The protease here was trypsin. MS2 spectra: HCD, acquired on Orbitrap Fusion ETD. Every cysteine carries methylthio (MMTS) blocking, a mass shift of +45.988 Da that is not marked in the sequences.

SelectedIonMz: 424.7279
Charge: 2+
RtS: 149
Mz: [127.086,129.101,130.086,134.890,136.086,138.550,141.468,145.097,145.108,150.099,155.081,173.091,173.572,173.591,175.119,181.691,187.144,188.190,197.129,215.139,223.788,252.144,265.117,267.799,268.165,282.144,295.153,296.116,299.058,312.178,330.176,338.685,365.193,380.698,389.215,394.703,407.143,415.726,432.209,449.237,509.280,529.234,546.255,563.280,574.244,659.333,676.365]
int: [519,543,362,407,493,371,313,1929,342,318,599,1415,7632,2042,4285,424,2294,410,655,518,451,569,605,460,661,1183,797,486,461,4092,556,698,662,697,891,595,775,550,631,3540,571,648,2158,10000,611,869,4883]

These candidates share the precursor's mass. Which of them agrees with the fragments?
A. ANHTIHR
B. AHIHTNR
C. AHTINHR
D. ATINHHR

ATINHHR, listed as D. Matches (b and y ions) = 3 for A, 2 for B, 3 for C and 8 for D.

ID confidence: 99%
Labelled peaks:
145.097,a2
155.081,b2-H2O
173.091,b2
175.119,y1
187.144,int TI-CO
197.129,int TI-H2O
215.139,int TI
268.165,b3-H2O
282.144,y4^2
295.153,y2-NH3
312.178,y2
330.176,y5-NH3^2
338.685,y5^2
365.193,int INH
380.698,y6-NH3^2
415.726,p-H2O^2
432.209,y3-NH3
449.237,y3
546.255,y4-NH3
563.280,y4
659.333,y5-NH3
676.365,y5